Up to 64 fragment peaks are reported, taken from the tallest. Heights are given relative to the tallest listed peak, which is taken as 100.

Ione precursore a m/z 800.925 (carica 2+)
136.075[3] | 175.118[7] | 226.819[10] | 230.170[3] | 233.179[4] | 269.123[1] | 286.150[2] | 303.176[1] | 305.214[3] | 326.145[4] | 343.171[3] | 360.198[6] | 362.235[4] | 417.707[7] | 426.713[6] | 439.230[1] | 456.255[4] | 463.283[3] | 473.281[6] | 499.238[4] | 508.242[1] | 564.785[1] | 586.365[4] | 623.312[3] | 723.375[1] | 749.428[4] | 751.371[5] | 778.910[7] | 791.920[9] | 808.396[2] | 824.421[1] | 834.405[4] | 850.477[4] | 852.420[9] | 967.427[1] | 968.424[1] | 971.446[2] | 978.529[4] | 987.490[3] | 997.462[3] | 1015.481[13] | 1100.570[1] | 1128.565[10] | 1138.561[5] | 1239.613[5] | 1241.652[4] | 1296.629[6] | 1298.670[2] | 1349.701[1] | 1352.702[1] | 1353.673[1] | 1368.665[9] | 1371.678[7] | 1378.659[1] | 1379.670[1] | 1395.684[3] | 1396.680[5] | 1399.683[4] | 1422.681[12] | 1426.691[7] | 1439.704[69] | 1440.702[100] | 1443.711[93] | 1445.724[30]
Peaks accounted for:
175.118  y1
303.176  y2
360.198  y3
473.281  y4
586.365  y5
749.428  y6
850.477  y7
978.529  y8
1138.561  y9
1239.613  y10
362.235  b1
463.283  b2
623.312  b3
751.371  b4
852.420  b5
1015.481  b6
1128.565  b7
1241.652  b8
1298.670  b9
286.150  y2-NH3
343.171  y3-NH3
456.255  y4-NH3
834.405  b5-H2O
997.462  b6-H2O
723.375  a4
824.421  a5
987.490  a6
1100.570  a7
791.920  precursor-H2O++
136.075  imm Y
305.214  tag ion
Best match: [+304.2071]-GTC[+57.0215]QTYILGQR (almost certain)
Mods: a TMTpro tag on the N-terminus and carbamidomethylation on C3
Monoisotopic mass: 1599.8364 Da
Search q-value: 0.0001

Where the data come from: The digesting enzyme was trypsin. Which instrument? Orbitrap Fusion Lumos.